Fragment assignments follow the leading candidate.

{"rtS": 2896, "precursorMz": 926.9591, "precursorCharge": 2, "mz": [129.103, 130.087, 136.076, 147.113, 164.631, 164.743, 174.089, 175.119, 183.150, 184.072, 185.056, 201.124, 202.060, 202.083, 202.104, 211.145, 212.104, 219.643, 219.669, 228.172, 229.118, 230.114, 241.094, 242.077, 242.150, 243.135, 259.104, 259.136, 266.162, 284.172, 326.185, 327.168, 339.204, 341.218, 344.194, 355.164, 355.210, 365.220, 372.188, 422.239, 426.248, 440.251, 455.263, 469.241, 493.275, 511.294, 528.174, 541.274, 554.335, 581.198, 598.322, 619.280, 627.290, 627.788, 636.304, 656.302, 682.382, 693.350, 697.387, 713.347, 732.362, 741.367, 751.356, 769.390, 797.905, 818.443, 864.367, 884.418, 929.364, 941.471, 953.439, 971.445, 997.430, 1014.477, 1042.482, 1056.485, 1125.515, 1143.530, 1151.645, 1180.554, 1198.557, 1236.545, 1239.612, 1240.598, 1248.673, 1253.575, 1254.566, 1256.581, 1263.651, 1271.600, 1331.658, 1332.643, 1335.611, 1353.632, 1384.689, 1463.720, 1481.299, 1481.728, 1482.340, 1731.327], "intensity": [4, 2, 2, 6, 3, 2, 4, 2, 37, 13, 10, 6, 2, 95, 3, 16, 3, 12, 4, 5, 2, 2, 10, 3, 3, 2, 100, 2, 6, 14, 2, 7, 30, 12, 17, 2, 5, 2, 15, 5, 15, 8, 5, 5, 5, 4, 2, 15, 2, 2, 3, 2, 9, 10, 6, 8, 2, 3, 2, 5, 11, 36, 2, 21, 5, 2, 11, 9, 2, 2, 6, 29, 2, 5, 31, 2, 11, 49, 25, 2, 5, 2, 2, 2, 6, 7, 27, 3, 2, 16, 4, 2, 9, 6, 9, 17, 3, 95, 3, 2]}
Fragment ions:
147.113 → y1
284.172 → y2
355.210 → y3
426.248 → y4
541.274 → y5
656.302 → y6
769.390 → y7
884.418 → y8
971.445 → y9
1042.482 → y10
1143.530 → y11
1271.600 → y12
636.304 → y12++
1481.728 → y14
741.367 → y14++
797.905 → y15++
202.083 → b2
259.104 → b3
372.188 → b4
469.241 → b5
129.103 → y1-H2O
130.087 → y1-NH3
266.162 → y2-H2O
953.439 → y9-H2O
1125.515 → y11-H2O
1253.575 → y12-H2O
1254.566 → y12-NH3
627.290 → y12-H2O++
627.788 → y12-NH3++
1463.720 → y14-H2O
732.362 → y14-H2O++
184.072 → b2-H2O
185.056 → b2-NH3
241.094 → b3-H2O
242.077 → b3-NH3
355.164 → b4-NH3
174.089 → a2
344.194 → a4
183.150 → LP-CO internal
201.124 → DL-CO internal
211.145 → LP internal
212.104 → QT-H2O internal
229.118 → DL internal
230.114 → QT internal
242.150 → IQ internal
339.204 → PIQ internal
440.251 → PIQT internal
598.322 → PIQTAS internal
Assignment: NSGLPIQTASDLDDAAHK
Conf.: 0.99
Modifications: none | Molecular formula: C77H125N23O30 | Monoisotopic mass: 1851.8963 Da | Intensity explained: 80% | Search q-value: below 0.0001

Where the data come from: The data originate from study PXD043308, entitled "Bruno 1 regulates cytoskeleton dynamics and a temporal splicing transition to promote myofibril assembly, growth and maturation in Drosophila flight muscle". organism=Drosophila melanogaster. Recorded for this sample: material: flight muscle. The protease here was trypsin. The measurements used Q Exactive HF as the mass spectrometer and HCD for fragmentation.